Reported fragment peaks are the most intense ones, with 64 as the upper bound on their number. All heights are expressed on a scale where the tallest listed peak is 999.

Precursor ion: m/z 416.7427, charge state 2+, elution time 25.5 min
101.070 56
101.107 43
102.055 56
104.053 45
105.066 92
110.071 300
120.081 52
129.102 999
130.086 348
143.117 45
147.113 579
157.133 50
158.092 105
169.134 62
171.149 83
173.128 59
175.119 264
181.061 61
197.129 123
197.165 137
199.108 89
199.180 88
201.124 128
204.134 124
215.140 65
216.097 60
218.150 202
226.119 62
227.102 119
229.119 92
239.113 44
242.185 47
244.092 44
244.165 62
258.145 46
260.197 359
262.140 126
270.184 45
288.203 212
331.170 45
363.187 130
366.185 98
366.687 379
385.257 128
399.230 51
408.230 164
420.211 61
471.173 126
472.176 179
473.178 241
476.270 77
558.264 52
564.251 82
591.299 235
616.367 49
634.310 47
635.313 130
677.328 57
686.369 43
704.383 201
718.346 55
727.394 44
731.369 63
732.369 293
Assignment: KLDLSEK
Confidence: 0.85
Close rivals: anything else 0.15
Elemental formula: C36H65N9O13
Monoisotopic mass: 831.4702 Da
Precursor error: +0.8 ppm
Species: Mus musculus
Stretches of unproven order: S5-E6
Peaks accounted for:
129.102 y1-H2O
147.113 y1
130.086 y1-NH3
591.299 y5
704.383 y6
408.230 prec-NH3++
363.187 y3
476.270 y4
102.055 immonium E
242.185 b2
258.145 y2-H2O
686.369 b6
101.107 a1

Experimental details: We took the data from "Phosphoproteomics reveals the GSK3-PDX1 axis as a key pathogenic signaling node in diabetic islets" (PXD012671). Species in the dataset: Homo sapiens and Mus musculus. The sample: material: pancreatic islets. Digestion of the proteins employed trypsin. For these measurements the instrument was Q Exactive and fragmentation was done by HCD.